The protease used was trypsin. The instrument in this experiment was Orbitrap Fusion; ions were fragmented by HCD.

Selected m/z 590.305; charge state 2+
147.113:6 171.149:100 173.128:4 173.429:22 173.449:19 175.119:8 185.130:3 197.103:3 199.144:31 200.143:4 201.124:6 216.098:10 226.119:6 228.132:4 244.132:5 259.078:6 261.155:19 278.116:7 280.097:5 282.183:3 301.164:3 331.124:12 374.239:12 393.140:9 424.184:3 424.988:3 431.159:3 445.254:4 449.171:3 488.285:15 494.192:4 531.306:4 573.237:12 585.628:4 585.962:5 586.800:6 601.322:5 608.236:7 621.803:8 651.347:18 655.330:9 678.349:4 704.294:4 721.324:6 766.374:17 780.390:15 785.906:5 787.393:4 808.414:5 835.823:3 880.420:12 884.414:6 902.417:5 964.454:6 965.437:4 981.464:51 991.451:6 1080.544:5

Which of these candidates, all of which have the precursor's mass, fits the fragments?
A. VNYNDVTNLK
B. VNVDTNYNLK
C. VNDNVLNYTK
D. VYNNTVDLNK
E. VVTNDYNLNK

Candidate E. Match counts for b and y ions: 3 for A, 4 for B, 3 for C, 4 for D and 10 for E.

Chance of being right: 99%
Peak labels:
- y1, 147.113
- y2, 261.155
- y3, 374.239
- y4, 488.285
- y5, 651.347
- y6, 766.374
- y7, 880.420
- y8, 981.464
- y9, 1080.544
- b2, 199.144
- y2-NH3, 244.132
- b3-H2O, 282.183
- b8-NH3, 902.417
- a2, 171.149
- int VT-CO, 173.128
- int VT, 201.124
- int TN, 216.098
- int NL, 228.132
- int YN, 278.116
- int TND, 331.124
- int NDY, 393.140
- int TNDY, 494.192